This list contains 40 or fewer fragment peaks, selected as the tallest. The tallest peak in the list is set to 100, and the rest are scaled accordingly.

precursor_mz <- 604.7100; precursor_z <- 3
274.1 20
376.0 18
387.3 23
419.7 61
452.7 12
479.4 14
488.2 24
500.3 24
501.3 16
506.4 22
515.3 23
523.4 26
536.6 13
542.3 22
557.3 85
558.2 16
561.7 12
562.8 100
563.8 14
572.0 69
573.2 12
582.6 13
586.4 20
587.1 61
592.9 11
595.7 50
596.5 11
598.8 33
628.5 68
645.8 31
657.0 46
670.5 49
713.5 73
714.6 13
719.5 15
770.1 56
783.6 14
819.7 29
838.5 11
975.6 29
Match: [TMT6plex]-GALEISQTLLGIIVR, probability 99%
Modifications: a TMT 6/10/11-plex tag on the N-terminus
Molecular formula: C79[13C]4H147N20[15N]O23
Precursor mass error: -0.1 ppm
Intensity explained: 60%
Bond coverage: 7 of 14
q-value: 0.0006
Protein: WD repeat-containing protein 26 (WDR26, Q9H7D7)
Organism: Homo sapiens
Annotation: 562.8 is b9-H2O²⁺, 557.3 is y5, 713.5 is b5 or b12²⁺, 572.0 is b9²⁺, 628.5 is b10²⁺, 770.1 is b13²⁺, 670.5 is y6, 657.0 is b11²⁺, 598.8 is p-H2O³⁺, 819.7 is b14²⁺, 500.3 is y4, 515.3 is b8²⁺, 387.3 is y3, 506.4 is b8-H2O²⁺, 274.1 is y2, 558.2 is y5 iso1, 783.6 is y7

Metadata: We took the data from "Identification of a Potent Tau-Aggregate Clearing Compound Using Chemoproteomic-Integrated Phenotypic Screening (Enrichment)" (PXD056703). The specimen is from Homo sapiens. Sample conditions: strain: SH-SY5Y; material: cell lysate; extract: streptavidin enrichment of probe-labelled proteins. The digest was prepared with trypsin. Data were collected with CID fragmentation on Orbitrap Fusion Lumos. Fragments were measured at unit resolution, so match them within 0.5 m/z.